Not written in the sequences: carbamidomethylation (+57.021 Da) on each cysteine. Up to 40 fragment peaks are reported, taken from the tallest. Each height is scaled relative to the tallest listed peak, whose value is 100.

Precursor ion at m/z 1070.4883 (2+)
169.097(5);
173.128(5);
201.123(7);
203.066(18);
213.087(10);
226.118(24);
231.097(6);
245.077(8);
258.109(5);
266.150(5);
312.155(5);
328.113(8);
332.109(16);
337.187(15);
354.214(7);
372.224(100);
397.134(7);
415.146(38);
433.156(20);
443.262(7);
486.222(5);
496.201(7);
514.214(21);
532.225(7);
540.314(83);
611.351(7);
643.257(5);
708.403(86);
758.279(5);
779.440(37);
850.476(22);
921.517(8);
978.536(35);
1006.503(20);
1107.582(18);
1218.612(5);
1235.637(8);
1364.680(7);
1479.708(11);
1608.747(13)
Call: SDETVEDEQEGAAAPAPAPQK
How sure: near certain, 99%
Close rivals: -
Theoretical neutral mass: 2138.9604 Da
Precursor mass error: +0.8 ppm
Matched intensity: 93%
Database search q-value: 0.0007
Stretches of unproven order: S1-D2, P19-K21
Assignments: 372.224: y3, 708.403: y7, 540.314: y5, 415.146: b4-H2O, 779.440: y8, 978.536: y11, 226.118: internal-PQ, 850.476: y9, 514.214: b5-H2O, 433.156: b4, 1107.582: y12, 203.066: b2, 332.109: b3, 337.187: internal-APAP, 1608.747: y16, 1479.708: y15, 213.087: internal-ET-H2O, 921.517: y10, 1235.637: y13, 245.077: internal-DE, 1364.680: y14, 611.351: y6, 201.123: internal-TV, 354.214: y3-H2O, 443.262: y4, 532.225: b5, 231.097: internal-ET, 1218.612: y13-NH3, 173.128: internal-TV-CO, 258.109: internal-EQ, 643.257: b6-H2O, 169.097: internal-AP, 266.150: internal-PAP, 758.279: b7-H2O

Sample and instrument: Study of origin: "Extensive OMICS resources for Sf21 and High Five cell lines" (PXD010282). Species listed for the study: Spodoptera frugiperda and Trichoplusia ni. Conditions of this sample: strain: Sf21; material: cells; extract: tryptic peptides, high pH reversed-phase prefractionated; method: MaxQuant Andromeda peak list, HCD FTMS. Peptides were produced with trypsin as the protease. Charge deconvolution was applied to those fragments whose charge was readable.